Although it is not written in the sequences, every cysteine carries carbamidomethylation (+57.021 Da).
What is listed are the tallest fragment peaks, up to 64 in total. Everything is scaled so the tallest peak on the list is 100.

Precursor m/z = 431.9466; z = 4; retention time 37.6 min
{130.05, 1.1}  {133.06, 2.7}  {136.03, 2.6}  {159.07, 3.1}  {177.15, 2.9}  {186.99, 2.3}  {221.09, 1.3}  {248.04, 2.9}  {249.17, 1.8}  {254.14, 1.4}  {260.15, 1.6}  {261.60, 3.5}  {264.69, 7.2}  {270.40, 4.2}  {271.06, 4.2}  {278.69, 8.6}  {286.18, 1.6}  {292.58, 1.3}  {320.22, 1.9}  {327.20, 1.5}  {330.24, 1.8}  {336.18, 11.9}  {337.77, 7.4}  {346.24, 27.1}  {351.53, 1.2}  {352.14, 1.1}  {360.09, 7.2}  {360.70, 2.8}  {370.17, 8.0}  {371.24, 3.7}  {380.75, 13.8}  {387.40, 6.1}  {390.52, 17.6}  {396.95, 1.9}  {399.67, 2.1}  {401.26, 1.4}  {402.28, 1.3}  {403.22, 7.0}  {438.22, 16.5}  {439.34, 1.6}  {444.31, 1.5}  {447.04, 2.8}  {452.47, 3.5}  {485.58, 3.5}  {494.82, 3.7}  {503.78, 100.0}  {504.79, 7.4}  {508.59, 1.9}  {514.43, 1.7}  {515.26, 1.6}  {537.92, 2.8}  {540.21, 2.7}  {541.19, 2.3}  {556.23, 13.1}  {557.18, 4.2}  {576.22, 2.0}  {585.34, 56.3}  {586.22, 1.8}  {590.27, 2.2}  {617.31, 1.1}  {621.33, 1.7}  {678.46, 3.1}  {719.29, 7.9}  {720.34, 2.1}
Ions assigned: 403.22 is y_3 | 540.21 is y_4 | 380.75 is y_6(2+) | 438.22 is y_7(2+) | 503.78 is y_8(2+) | 336.18 is y_8(3+) | 585.34 is y_9(2+) | 390.52 is y_9(3+) | 678.46 is y_10(2+) | 370.17 is b_3 | 556.23 is b_4 | 278.69 is b_4(2+) | 360.09 is b_5(2+) | 159.07 is W immonium | 557.18 is b_4 M+1
Leading candidate: NRVWYMDGYHNNR (confident)
Modifications: none; Elemental formula: C75H105N25O21S; Share of listed intensity explained: 64%; Measured neutral mass: 1723.757 Da

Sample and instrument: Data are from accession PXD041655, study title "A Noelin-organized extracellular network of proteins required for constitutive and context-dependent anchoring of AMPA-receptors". The study covers Mus musculus and Rattus norvegicus. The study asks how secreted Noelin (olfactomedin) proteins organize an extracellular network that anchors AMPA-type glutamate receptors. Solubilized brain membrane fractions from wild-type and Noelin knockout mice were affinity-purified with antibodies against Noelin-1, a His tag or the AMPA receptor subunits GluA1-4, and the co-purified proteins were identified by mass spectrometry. Sample conditions: method: Orbitrap Elite, nanoLC-MS/MS, CID top-10, positive; genotype: wild type; treatment: affinity purification with anti-His-tag antibody. Digestion enzyme: trypsin. The data were collected using CID fragmentation. Fragment tolerance: 0.5 m/z.